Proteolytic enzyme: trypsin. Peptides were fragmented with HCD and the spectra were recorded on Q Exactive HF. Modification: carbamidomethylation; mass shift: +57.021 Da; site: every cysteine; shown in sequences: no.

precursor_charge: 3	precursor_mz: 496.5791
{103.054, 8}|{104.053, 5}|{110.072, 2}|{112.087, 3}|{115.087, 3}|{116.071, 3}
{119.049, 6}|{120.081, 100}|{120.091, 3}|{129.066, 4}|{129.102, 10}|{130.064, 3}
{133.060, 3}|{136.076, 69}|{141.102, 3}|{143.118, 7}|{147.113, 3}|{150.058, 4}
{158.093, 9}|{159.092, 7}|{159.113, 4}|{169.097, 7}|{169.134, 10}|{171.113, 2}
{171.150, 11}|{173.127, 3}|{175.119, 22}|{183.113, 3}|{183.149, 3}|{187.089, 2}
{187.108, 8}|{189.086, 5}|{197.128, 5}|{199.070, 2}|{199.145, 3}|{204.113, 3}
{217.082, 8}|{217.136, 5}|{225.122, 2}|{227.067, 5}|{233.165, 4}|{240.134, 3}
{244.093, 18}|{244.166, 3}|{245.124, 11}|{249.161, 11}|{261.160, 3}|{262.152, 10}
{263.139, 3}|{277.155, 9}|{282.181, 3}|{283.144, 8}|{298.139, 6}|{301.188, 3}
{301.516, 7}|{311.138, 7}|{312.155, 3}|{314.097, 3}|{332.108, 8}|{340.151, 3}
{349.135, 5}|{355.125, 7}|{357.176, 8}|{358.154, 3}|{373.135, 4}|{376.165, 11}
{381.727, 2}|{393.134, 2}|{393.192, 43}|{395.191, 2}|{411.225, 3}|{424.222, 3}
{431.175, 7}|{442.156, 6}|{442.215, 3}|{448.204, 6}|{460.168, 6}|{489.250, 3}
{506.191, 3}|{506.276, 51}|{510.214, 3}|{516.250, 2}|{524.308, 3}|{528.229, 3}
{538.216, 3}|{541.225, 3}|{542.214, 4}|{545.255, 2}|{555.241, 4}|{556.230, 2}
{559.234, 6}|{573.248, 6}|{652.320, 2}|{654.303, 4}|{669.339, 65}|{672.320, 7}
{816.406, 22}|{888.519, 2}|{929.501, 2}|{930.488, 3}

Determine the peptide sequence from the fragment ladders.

At charge 3+, a precursor m/z of 496.5791 gives a neutral mass of 1486.715 Da.

Starting from water plus a proton (19.018), the y series reads from the C-terminus:
y1 175.119: +156.101 = R
y2 262.152: +87.033 = S
y3 393.192: +131.040 = M
y4 506.276: +113.084 = L/I
y5 669.339: +163.063 = Y
y6 816.406: +147.067 = F
Intact peptide (MH+) less the final y ion: 671.32 = an unresolved gap

From the N-terminus, the b series, with one proton (1.007) as its origin:
b2 187.108: +186.101 = a mass that would fit S + V
b4 431.175: +244.067 = a mass that would fit D + E
b5 559.234: +128.059 = Q
b6 672.320: +113.086 = L/I

Reading, N- to C-terminus: <gap 186.101><gap 244.067>QLFYLMSR (unresolved stretches are given as masses). Any L could be I.

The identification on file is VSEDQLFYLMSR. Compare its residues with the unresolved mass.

186.101 = VS (calculated 186.100)
244.067 = ED (calculated 244.070)
The whole peptide comes to 1486.713 Da, against 1486.715 measured.

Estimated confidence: high, 99%
Fragment ions: 104.05 imm(M), 112.09 imm(R-NH3), 120.08 imm(F), 136.08 imm(Y), 158.09 y1-NH3, 159.11 a2, 169.10 b2-H2O, 175.12 y1, 187.11 b2, 189.09 internal SE-CO, 199.07 internal SE-H2O, 217.08 internal SE, 233.17 internal LF-CO, 244.09 internal DQ, 245.12 y2-NH3, 249.16 internal YL-CO, 261.16 internal LF, 262.15 y2, 277.16 internal YL, 283.14 internal FY-CO, 298.14 b3-H2O, 311.14 internal FY, 314.10 internal SED-H2O, 332.11 internal SED, 355.13 internal EDQ-H2O, 357.18 internal DQL, 373.14 internal EDQ, 376.17 y3-NH3, 393.19 y3, 424.22 internal LFY, 431.18 b4, 460.17 internal SEDQ, 489.25 y4-NH3, 506.28 y4, 541.23 b5-H2O, 542.21 b5-NH3, 559.23 b5, 654.30 b6-H2O, 669.34 y5, 672.32 b6, 816.41 y6